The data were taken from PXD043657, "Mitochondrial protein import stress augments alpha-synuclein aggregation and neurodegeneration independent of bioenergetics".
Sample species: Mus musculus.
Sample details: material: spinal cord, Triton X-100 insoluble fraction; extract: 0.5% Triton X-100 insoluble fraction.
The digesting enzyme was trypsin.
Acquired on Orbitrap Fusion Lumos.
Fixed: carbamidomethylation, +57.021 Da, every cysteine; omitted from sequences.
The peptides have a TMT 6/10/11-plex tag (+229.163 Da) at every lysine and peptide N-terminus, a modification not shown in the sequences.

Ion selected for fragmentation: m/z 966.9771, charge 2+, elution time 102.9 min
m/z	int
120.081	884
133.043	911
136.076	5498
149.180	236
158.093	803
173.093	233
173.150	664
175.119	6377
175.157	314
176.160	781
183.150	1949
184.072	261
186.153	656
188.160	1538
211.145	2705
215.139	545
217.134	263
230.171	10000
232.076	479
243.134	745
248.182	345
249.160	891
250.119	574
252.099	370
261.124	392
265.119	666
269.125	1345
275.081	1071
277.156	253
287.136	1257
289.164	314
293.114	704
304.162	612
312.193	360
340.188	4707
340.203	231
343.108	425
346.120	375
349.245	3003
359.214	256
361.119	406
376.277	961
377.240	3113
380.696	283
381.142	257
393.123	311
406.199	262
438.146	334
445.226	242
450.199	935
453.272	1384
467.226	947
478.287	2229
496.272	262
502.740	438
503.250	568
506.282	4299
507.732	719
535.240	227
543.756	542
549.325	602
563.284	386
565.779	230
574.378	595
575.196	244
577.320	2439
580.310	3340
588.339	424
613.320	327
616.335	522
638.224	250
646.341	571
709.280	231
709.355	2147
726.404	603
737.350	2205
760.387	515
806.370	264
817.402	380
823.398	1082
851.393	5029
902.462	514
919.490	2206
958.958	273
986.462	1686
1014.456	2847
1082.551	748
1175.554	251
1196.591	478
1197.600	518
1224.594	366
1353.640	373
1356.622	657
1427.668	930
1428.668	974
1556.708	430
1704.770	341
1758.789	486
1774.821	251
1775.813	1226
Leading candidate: FEACNYPLELYER [0.99]
Modifications: only the fixed ones | Calculated monoisotopic mass: 1931.9290 Da | Precursor mass error: +5.5 ppm | Share of listed intensity explained: 82% | Source protein: Protein kinase C gamma type (Prkcg, P63318) | Position in protein: 302-314 | Observed mass: 1931.940 Da | Residues whose order the peaks leave open: P7-L8
Annotated peaks:
120.081: Imm-F
133.043: Imm-C(cam)
136.076: Imm-Y
158.093: y1-17
175.119: y1
183.150: internal PL-28
211.145: internal PL
215.139: internal LE-28
230.171: intact tag
232.076: internal AC
243.134: internal LE
249.160: internal LY-28
261.124: internal YP
265.119: internal YE-28
275.081: internal CN
277.156: internal LY
287.136: y2-17
293.114: internal YE
304.162: y2
340.188: internal PLE
343.108: internal EAC-18
346.120: internal ACN
349.245: a1
361.119: internal EAC
377.240: b1
406.199: internal ELY
438.146: internal CNY
450.199: y3-17
453.272: internal PLEL
467.226: y3
478.287: a2
503.250: internal YPLE
506.282: b2
535.240: internal ELYE
549.325: a3
563.284: y4-17
577.320: b3
580.310: y4
616.335: internal PLELY
709.355: y5
737.350: b4
823.398: a5
851.393: b5
902.462: y7-17
919.490: y7
986.462: a6
1014.456: b6
1082.551: y8
1196.591: y9
1197.600: y9 13C
1224.594: b8
1353.640: b9
1356.622: y10
1427.668: y11
1428.668: y11 13C
1556.708: y12